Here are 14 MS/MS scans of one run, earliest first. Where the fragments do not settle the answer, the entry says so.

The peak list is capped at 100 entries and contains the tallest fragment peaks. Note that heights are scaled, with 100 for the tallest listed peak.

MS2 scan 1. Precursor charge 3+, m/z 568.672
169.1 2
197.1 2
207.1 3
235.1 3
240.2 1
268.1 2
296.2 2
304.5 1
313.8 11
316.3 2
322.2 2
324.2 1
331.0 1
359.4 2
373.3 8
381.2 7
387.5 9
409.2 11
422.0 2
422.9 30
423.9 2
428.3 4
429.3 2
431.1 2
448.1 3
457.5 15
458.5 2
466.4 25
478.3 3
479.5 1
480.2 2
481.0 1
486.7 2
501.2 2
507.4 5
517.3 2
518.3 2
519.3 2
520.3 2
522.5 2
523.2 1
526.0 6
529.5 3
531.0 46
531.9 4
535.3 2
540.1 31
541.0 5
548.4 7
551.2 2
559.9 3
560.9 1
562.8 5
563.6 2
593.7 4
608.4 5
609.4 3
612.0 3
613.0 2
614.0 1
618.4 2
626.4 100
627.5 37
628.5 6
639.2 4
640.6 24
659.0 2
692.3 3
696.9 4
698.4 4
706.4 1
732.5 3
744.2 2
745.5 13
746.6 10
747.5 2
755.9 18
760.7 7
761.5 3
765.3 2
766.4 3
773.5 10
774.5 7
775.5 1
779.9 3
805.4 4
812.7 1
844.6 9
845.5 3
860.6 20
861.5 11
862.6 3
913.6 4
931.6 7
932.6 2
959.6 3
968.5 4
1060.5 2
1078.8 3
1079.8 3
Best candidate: ALHRPAVVSFPTPIAK
Confidence: confident
Molecular formula: C80H130N22O19
Order not fixed by the main ion series: A1-L2, H3-R4, P5-V7, P13-K16
Annotated peaks: 428.3: y4, 529.5: y5, 626.4: y6, 313.8: y6²⁺, 773.5: y7, 387.5: y7²⁺, 860.6: y8, 959.6: y9, 760.7: y14²⁺, 478.3: b4, 745.5: b7, 373.3: b7²⁺, 844.6: b8, 422.9: b8²⁺, 931.6: b9, 466.4: b9²⁺, 1078.8: b10, 540.1: b10²⁺, 608.4: y6-H2O, 913.6: b9-H2O, 457.5: b9-H2O²⁺, 531.0: b10-H2O²⁺, 627.5: y6+i, 845.5: b8+i, 861.5: y8+i, 932.6: b9+i

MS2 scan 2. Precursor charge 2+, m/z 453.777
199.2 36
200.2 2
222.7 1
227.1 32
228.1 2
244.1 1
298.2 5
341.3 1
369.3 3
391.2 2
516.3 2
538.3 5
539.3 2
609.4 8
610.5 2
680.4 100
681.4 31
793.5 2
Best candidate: LIAAFFPK
Confidence: confident
Molecular formula: C47H71N9O9
Order not fixed by the main ion series: P7-K8
Annotated peaks: 244.1: y2, 391.2: y3, 538.3: y4, 609.4: y5, 680.4: y6, 227.1: b2, 298.2: b3, 369.3: b4, 516.3: b5, 199.2: a2, 539.3: y4+i, 610.5: y5+i, 681.4: y6+i

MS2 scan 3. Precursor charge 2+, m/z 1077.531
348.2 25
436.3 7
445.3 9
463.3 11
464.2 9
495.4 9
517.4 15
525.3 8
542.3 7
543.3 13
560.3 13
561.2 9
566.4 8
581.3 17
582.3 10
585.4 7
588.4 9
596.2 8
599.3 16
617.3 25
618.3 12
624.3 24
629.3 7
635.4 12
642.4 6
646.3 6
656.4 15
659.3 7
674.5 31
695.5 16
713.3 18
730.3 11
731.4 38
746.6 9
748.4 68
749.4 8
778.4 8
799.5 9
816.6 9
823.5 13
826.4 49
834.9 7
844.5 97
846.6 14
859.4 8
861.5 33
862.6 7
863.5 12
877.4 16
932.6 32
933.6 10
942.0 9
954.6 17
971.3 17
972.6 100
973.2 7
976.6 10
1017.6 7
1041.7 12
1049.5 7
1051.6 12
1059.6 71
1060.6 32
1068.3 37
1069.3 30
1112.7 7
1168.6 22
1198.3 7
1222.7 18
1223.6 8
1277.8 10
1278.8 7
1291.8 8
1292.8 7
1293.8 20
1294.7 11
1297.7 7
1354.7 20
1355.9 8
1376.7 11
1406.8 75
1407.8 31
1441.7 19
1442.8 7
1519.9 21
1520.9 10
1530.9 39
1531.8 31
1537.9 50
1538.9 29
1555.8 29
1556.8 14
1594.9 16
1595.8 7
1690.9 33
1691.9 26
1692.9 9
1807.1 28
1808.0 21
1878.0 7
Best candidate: AAAHLC[Carbamidomethyl]PGVTSIIDIGGQDMK
Confidence: fairly confident
Molecular formula: C91H152N26O30S2
Order not fixed by the main ion series: H4-L5, P7-G8, T10-I12, G16-K21
Annotated peaks: 635.4: y6, 748.4: y7, 863.5: y8, 976.6: y9, 1277.8: y12, 1376.7: y13, 1530.9: y15, 1690.9: y16, 971.3: y18²⁺, 624.3: b6, 778.4: b8, 877.4: b9, 1291.8: b13, 1406.8: b14, 1519.9: b15, 560.3: y5-H2O, 617.3: y6-H2O, 731.4: y7-NH3, 859.4: b9-H2O, 436.3: a5, 1068.3: prec-H2O²⁺, 749.4: y7+i, 1278.8: y12+i, 1292.8: b13+i, 1407.8: b14+i, 1520.9: b15+i, 1531.8: y15+i, 1691.9: y16+i

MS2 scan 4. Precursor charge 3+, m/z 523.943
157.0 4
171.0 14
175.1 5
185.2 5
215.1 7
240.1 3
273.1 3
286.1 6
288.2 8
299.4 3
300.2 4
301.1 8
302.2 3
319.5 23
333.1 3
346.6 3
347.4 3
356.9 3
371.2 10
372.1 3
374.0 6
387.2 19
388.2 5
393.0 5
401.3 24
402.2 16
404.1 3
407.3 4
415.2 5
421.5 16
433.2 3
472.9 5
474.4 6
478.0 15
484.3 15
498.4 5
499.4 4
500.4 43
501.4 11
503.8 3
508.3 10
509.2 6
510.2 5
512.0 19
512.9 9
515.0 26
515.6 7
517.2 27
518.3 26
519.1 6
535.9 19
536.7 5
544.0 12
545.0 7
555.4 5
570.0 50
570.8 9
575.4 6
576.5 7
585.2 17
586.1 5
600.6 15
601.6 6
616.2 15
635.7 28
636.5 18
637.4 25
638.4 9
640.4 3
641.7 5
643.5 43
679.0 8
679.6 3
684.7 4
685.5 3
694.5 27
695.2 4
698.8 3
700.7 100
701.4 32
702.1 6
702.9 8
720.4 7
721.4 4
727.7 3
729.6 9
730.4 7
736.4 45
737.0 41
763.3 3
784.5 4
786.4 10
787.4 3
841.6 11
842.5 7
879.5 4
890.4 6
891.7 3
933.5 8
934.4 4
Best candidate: AVEALAAHMTTWLR
Confidence: fairly confident
Molecular formula: C70H112N20O19S
Order not fixed by the main ion series: A7-H8, M9-T10, W12-L13
Annotated peaks: 175.1: y1, 474.4: y3, 575.4: y4, 508.3: y8²⁺, 544.0: y9²⁺, 600.6: y10²⁺, 635.7: y11²⁺, 700.7: y12²⁺, 500.4: y13³⁺, 171.0: b2, 300.2: b3, 371.2: b4, 484.3: b5, 555.4: b6, 763.3: b8, 372.1: b4+i

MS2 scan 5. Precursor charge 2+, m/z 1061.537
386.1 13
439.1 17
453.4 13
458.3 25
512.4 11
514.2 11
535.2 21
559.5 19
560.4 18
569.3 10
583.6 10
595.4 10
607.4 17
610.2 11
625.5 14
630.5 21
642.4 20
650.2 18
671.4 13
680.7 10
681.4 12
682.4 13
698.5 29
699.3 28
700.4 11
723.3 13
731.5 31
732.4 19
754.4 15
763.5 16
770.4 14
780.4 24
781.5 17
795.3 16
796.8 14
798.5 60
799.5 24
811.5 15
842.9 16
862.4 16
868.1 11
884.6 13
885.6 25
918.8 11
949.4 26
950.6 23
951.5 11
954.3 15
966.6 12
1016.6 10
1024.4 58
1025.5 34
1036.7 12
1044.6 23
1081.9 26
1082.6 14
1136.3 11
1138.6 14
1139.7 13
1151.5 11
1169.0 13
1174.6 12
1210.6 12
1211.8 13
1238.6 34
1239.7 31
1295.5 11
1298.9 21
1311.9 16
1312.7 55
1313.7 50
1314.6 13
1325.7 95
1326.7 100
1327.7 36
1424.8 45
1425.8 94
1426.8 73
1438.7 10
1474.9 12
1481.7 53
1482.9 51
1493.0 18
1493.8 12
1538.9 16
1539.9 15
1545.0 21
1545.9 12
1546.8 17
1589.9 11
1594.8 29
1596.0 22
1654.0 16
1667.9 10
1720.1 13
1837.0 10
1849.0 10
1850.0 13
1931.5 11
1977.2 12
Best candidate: ALASGANILC[Carbamidomethyl]DSSMTATGIIR
Confidence: fairly confident
Molecular formula: C87H152N26O31S2
Order not fixed by the main ion series: A1-I8, G18-R21
Annotated peaks: 458.3: y4, 559.5: y5, 630.5: y6, 731.5: y7, 862.4: y8, 949.4: y9, 1036.7: y10, 1151.5: y11, 1424.8: y13, 698.5: b8, 811.5: b9, 453.4: b6-H2O, 681.4: b8-NH3, 732.4: y7+i

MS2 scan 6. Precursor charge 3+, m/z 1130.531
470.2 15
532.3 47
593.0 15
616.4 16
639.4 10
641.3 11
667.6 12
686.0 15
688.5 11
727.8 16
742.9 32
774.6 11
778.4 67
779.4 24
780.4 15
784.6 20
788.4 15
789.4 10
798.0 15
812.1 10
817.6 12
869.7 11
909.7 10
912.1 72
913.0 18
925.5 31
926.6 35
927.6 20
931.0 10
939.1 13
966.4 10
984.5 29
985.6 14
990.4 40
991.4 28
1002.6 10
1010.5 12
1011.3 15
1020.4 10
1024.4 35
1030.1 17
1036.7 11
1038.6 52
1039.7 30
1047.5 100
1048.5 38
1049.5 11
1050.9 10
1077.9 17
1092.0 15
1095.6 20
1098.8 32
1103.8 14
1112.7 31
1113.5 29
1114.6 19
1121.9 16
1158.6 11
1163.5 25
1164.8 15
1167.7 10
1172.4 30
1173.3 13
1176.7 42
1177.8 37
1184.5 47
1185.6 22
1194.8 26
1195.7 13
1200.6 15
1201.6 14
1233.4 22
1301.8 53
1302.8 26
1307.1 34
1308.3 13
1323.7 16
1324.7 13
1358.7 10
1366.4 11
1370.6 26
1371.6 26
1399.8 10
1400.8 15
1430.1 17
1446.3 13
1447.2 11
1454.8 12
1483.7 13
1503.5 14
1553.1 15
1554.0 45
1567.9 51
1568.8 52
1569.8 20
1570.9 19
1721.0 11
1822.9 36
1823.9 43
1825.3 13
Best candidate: HFTLC[Carbamidomethyl]EHLGVEMLPIELGEHGPDMDEVER
Confidence: confident
Molecular formula: C146H225N39O48S3
Order not fixed by the main ion series: H1-L4, P14-E16, G18-E19, P22-D23, M24-D25, E26-R29
Annotated peaks: 532.3: y4, 778.4: y6, 990.4: y8, 1047.5: y9, 1184.5: y10, 593.0: y10²⁺, 1370.6: y12, 686.0: y12²⁺, 1483.7: y13, 1822.9: y16, 912.1: y16²⁺, 1098.8: y19²⁺, 1176.7: y21²⁺, 1233.4: y22²⁺, 1301.8: y23²⁺, 1366.4: y24²⁺, 1446.3: y25²⁺, 788.4: b6, 925.5: b7, 1038.6: b8, 1095.6: b9, 1194.8: b10, 1323.7: b11, 1454.8: b12, 1567.9: b13, 784.6: b13²⁺, 1103.8: b19²⁺, 1172.4: b20²⁺, 1200.6: b21²⁺, 1307.1: b23²⁺, 1430.1: b25²⁺, 779.4: y6+i, 991.4: y8+i, 1039.7: b8+i, 1048.5: y9+i, 1185.6: y10+i, 1195.7: b10+i, 1324.7: b11+i, 1371.6: y12+i, 1568.8: b13+i, 1823.9: y16+i

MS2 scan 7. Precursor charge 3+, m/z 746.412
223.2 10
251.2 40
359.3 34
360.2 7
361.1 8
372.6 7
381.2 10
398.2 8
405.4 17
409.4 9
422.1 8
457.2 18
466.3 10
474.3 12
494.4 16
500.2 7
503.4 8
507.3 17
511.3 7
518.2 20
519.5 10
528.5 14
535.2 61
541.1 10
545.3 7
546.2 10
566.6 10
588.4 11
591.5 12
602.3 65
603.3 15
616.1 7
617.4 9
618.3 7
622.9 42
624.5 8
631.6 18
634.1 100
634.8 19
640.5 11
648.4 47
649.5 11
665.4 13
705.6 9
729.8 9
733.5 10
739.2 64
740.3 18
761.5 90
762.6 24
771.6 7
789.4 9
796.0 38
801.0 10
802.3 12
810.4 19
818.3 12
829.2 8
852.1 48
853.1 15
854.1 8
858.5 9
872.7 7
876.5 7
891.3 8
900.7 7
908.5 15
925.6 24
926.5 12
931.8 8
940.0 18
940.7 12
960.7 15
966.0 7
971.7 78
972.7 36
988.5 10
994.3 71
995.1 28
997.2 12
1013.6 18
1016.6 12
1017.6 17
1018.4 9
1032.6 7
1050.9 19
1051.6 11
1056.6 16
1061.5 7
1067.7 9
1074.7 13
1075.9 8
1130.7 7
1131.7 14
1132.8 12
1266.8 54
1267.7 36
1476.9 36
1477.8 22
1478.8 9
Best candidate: HLGNILLPIPLMDAHGADALR
Confidence: confident
Molecular formula: C100H165N29O27S
Order not fixed by the main ion series: G3-N4, P10-L11, A14-H15, A19-R21
Annotated peaks: 359.3: y3, 474.3: y4, 545.3: y5, 602.3: y6, 810.4: y8, 925.6: y9, 1056.6: y10, 1266.8: y12, 634.1: y12²⁺, 1476.9: y14, 852.1: y16²⁺, 994.3: y19²⁺, 1050.9: y20²⁺, 251.2: b2, 422.1: b4, 648.4: b6, 761.5: b7, 381.2: b7²⁺, 858.5: b8, 971.7: b9, 591.5: b11²⁺, 818.3: b15²⁺, 546.2: b15³⁺, 940.0: b18²⁺, 457.2: y4-NH3, 705.6: b13-H2O²⁺, 223.2: a2, 507.3: a5, 733.5: a7, 535.2: b5 or b10²⁺, 739.2: y14²⁺ or y7, 908.5: y17²⁺ or y9-NH3, 360.2: y3+i, 603.3: y6+i, 649.5: b6+i, 762.6: b7+i, 926.5: y9+i, 972.7: b9+i, 1267.7: y12+i, 1477.8: y14+i

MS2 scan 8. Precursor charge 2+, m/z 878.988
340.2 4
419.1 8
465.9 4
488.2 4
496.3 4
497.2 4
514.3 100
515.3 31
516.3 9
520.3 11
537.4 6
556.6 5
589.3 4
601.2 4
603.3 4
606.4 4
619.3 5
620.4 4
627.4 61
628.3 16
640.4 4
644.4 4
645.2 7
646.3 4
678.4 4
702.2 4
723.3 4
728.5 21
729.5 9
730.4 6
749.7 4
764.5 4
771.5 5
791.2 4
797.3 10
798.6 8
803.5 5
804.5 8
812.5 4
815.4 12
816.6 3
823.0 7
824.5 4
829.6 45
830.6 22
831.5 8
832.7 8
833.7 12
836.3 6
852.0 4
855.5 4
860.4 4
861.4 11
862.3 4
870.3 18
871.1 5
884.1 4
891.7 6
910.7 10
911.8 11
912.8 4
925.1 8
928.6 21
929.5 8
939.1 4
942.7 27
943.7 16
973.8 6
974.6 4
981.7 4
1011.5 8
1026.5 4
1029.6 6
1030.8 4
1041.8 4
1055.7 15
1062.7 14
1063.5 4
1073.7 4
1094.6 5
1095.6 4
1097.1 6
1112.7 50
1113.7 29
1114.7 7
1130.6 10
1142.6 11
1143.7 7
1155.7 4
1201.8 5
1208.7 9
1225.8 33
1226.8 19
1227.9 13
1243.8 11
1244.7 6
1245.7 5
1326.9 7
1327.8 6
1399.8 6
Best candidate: AAGC[Carbamidomethyl]ATLGLLTTLPIER
Confidence: confident
Molecular formula: C76H133N21O24S
Order not fixed by the main ion series: A1-A5, P14-R17
Annotated peaks: 627.4: y5, 728.5: y6, 829.6: y7, 942.7: y8, 1055.7: y9, 1112.7: y10, 1225.8: y11, 1326.9: y12, 815.4: b9, 928.6: b10, 1029.6: b11, 1130.6: b12, 1243.8: b13, 496.3: y4-H2O, 812.5: y7-NH3, 1208.7: y11-NH3, 1011.5: b11-H2O, 514.3: y4 or b6-H2O, 870.3: prec-H2O²⁺, 628.3: y5+i, 729.5: y6+i, 816.6: b9+i, 830.6: y7+i, 929.5: b10+i, 943.7: y8+i, 1030.8: b11+i, 1113.7: y10+i, 1226.8: y11+i, 1244.7: b13+i, 1327.8: y12+i

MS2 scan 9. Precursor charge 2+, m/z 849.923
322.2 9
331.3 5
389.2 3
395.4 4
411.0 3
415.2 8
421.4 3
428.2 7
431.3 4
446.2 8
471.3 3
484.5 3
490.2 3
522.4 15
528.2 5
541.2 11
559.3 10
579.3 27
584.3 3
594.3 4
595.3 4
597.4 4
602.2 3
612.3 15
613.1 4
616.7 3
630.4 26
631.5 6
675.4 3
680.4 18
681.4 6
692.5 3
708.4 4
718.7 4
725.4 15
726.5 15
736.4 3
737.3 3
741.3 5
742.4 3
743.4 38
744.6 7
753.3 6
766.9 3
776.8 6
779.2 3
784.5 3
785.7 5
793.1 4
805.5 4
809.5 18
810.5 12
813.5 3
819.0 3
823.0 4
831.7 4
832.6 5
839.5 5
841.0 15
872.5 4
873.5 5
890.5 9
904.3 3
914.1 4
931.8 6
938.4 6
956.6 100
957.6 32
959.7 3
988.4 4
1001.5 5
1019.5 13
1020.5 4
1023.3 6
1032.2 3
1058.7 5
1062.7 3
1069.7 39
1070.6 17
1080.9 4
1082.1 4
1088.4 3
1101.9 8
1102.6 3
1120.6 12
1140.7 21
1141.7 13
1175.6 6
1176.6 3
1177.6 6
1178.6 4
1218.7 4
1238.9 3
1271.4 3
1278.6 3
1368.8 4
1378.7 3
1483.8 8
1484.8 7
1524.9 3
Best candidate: SQDDLAIFETGTVFR
Confidence: confident
Molecular formula: C75H115N19O26
Order not fixed by the main ion series: S1-Q2
Annotated peaks: 322.2: y2, 421.4: y3, 522.4: y4, 579.3: y5, 680.4: y6, 809.5: y7, 956.6: y8, 1069.7: y9, 1140.7: y10, 1368.8: y12, 1483.8: y13, 331.3: b3, 446.2: b4, 559.3: b5, 630.4: b6, 743.4: b7, 890.5: b8, 1019.5: b9, 1120.6: b10, 1177.6: b11, 1278.6: b12, 1524.9: b14, 938.4: y8-H2O, 428.2: b4-H2O, 541.2: b5-H2O, 612.3: b6-H2O, 725.4: b7-H2O, 726.5: b7-NH3, 872.5: b8-H2O, 873.5: b8-NH3, 1001.5: b9-H2O, 1102.6: b10-H2O, 602.2: a6, 841.0: prec-H2O²⁺, 613.1: b6-H2O+i, 631.5: b6+i, 681.4: y6+i, 744.6: b7+i, 810.5: y7+i, 957.6: y8+i, 1020.5: b9+i, 1070.6: y9+i, 1141.7: y10+i, 1178.6: b11+i, 1484.8: y13+i

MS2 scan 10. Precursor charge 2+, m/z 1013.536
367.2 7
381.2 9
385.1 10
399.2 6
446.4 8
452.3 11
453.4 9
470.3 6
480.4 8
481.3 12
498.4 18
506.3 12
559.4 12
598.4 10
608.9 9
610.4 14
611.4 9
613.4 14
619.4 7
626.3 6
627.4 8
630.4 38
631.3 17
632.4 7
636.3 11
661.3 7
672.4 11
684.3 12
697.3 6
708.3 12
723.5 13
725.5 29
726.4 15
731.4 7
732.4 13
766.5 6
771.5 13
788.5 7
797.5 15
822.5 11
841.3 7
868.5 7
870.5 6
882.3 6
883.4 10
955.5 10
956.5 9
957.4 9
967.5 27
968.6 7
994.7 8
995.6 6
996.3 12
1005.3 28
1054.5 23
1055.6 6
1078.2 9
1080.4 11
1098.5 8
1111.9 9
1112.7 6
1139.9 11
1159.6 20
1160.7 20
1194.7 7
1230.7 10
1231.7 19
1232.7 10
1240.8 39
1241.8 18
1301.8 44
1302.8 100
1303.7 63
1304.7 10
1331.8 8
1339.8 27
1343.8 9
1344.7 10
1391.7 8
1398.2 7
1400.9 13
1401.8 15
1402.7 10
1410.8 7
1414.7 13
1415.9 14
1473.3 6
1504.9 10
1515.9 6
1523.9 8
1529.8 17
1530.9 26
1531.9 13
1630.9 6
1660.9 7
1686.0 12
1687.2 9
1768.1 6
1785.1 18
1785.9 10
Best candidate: QVLGVEVPMASAIADVAEAR
Confidence: leaning
Runners-up: PIGVMNALAFGPLDAPDTAR - doubtful
More than one sequence is compatible with the scan.
Annotated peaks, taking the likeliest candidate: 446.4: y4, 731.4: y7, 1301.8: y13, 1400.9: y14, 1529.8: y15, 1686.0: y17, 626.3: b6, 725.5: b7, 822.5: b8, 381.2: b4-NH3, 480.4: b5-NH3, 708.3: b7-NH3, 598.4: a6, 697.3: a7, 726.4: b7+i, 1687.2: y17+i

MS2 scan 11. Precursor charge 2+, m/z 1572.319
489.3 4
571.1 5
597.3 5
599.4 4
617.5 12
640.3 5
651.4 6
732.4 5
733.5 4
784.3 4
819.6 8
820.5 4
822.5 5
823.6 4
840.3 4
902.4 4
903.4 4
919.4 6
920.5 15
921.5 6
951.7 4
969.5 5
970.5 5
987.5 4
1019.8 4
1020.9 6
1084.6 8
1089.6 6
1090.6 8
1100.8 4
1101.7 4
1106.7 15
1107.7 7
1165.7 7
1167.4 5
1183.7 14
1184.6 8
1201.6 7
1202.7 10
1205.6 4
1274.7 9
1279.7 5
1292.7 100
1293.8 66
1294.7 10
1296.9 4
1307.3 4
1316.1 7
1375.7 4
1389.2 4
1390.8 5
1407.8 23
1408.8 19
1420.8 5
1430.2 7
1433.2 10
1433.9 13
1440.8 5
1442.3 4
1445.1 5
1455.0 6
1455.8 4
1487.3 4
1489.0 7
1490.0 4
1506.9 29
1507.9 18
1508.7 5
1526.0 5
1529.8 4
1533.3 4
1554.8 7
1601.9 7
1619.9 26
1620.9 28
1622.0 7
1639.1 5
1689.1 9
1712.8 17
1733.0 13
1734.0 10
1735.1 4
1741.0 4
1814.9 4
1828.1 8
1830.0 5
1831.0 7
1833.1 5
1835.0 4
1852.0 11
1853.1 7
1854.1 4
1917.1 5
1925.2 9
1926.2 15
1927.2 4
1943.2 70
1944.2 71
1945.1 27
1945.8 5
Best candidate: VADEVGSSIELTPLLLVDGESVTSDKDGLGK
Confidence: confident
Molecular formula: C135H227N33O52
Order not fixed by the main ion series: V1-A2, D3-E10, P13-L14, G19-E20, S21-V22, D27-K31
Annotated peaks: 489.3: y5, 617.5: y6, 732.4: y7, 819.6: y8, 920.5: y9, 1106.7: y11, 1292.7: y13, 1407.8: y14, 1506.9: y15, 1619.9: y16, 1733.0: y17, 1943.2: y19, 1487.3: y29²⁺, 987.5: b10, 1100.8: b11, 1201.6: b12, 1852.0: b18, 599.4: y6-H2O, 1089.6: y11-NH3, 1274.7: y13-H2O, 1390.8: y14-NH3, 1601.9: y16-H2O, 1828.1: y18-H2O, 1925.2: y19-H2O, 1926.2: y19-NH3, 640.3: b7-H2O, 969.5: b10-H2O, 1183.7: b12-H2O, 820.5: y8+i, 921.5: y9+i, 1107.7: y11+i, 1184.6: b12-H2O+i, 1293.8: y13+i, 1408.8: y14+i, 1507.9: y15+i, 1620.9: y16+i, 1734.0: y17+i, 1853.1: b18+i, 1927.2: y19-NH3+i, 1944.2: y19+i

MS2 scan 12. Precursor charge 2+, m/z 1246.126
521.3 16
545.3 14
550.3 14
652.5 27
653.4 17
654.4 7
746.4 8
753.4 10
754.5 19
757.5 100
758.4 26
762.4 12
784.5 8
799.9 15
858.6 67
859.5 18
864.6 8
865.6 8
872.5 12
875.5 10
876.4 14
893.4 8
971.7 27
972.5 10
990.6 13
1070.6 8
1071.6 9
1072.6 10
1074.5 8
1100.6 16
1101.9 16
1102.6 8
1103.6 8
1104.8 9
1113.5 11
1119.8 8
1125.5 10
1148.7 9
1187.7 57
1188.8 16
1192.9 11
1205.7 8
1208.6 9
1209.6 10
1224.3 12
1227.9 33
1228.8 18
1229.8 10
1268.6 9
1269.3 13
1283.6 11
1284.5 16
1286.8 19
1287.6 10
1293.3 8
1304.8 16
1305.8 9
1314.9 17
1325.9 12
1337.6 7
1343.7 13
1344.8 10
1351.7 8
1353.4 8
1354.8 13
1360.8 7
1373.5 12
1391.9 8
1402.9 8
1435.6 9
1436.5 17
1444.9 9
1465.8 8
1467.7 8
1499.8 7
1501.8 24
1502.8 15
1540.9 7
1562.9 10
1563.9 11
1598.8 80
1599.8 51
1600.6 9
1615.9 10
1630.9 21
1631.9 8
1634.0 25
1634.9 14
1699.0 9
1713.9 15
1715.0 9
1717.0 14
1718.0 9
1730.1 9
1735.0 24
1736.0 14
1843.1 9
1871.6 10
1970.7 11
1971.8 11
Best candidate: VDASYILVEGTGVSELTPDALADR
Confidence: fairly confident
Molecular formula: C108H175N27O40
Order not fixed by the main ion series: V1-I6, P18-D19, A20-R24
Annotated peaks: 545.3: y5, 757.5: y7, 858.6: y8, 971.7: y9, 1100.6: y10, 1187.7: y11, 1343.7: y13, 1444.9: y14, 1501.8: y15, 1630.9: y16, 1730.1: y17, 1843.1: y18, 762.4: b7, 990.6: b9, 1148.7: b11, 1205.7: b12, 1304.8: b13, 1391.9: b14, 1634.0: b16, 1735.0: b17, 1615.9: b16-H2O, 1717.0: b17-H2O, 1286.8: y12 or b13-H2O, 758.4: y7+i, 859.5: y8+i, 1188.8: y11+i, 1305.8: b13+i, 1344.8: y13+i, 1502.8: y15+i, 1631.9: y16+i, 1634.9: b16+i, 1718.0: b17-H2O+i, 1736.0: b17+i

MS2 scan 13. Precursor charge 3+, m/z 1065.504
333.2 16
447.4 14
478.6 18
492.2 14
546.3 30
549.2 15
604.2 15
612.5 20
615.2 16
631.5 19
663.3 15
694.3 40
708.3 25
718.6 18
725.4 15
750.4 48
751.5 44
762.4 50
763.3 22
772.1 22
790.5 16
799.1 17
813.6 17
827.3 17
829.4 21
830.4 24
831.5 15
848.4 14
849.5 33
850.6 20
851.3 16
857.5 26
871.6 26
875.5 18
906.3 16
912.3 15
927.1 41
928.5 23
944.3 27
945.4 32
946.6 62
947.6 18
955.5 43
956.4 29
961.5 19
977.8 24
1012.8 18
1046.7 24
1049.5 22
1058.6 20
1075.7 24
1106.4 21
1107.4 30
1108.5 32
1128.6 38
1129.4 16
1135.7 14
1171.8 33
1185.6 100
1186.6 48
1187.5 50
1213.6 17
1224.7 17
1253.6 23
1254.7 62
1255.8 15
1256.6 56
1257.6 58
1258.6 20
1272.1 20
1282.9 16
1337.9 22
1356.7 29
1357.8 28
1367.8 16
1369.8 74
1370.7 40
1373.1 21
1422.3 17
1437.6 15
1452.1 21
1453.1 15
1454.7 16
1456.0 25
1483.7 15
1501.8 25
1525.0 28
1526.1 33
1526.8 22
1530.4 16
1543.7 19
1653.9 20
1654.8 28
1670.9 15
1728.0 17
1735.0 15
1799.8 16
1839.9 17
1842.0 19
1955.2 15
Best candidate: HGSATAEAMVESALWEASLFEQVGFHDFK
Confidence: confident
Molecular formula: C144H208N36O45S
Order not fixed by the main ion series: H1-A8, M9-V10, E11-S12, A13-L14, S18-L19, F20-Q22, G24-F25, H26-F28
Annotated peaks: 546.3: y4, 750.4: y6, 849.5: y7, 1253.6: y10, 1653.9: y14, 1839.9: y15, 1012.8: y17²⁺, 725.4: b8, 955.5: b10, 1670.9: b16, 871.6: b17²⁺, 1525.0: b28²⁺, 1224.7: b13-H2O, 762.4: b15-H2O²⁺, 850.6: y7+i, 956.4: b10+i

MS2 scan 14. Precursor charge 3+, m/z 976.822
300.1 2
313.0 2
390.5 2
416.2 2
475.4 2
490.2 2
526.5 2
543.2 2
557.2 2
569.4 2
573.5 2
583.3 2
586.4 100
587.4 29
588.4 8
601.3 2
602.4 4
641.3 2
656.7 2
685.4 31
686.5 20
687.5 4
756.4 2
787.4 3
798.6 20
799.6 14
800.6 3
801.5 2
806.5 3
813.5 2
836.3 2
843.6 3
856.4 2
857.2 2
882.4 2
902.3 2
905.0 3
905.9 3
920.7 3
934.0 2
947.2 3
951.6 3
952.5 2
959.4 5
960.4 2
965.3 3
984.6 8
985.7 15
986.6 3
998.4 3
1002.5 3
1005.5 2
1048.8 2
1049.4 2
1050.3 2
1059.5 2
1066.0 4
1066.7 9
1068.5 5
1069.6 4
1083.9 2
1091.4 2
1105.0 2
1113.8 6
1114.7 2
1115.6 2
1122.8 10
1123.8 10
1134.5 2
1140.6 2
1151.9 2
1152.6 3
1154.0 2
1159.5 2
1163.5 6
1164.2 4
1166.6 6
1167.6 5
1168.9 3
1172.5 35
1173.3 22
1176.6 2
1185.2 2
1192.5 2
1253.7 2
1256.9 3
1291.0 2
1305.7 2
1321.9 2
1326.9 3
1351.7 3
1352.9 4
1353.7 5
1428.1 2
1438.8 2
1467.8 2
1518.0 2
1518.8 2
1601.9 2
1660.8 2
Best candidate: YPDIHDDLVVFTADDDLWLVPVTGGR
Confidence: fairly confident
Molecular formula: C134H198N32O42
Order not fixed by the main ion series: Y1-D7, L8-V9, V10-L17, P21-R26
Annotated peaks: 586.4: y6, 685.4: y7, 798.6: y8, 984.6: y9, 856.4: b7, 1068.5: b9, 1066.0: b18²⁺, 1122.8: b19²⁺, 1172.5: b20²⁺, 569.4: y6-NH3, 587.4: y6+i, 1069.6: b9+i

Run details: The origin of the sample is Cutibacterium granulosum DSM 20700. Digestion: trypsin. Run on Orbitrap Fusion Lumos, fragmented with CID. Fragment m/z values are accurate only to about 0.5.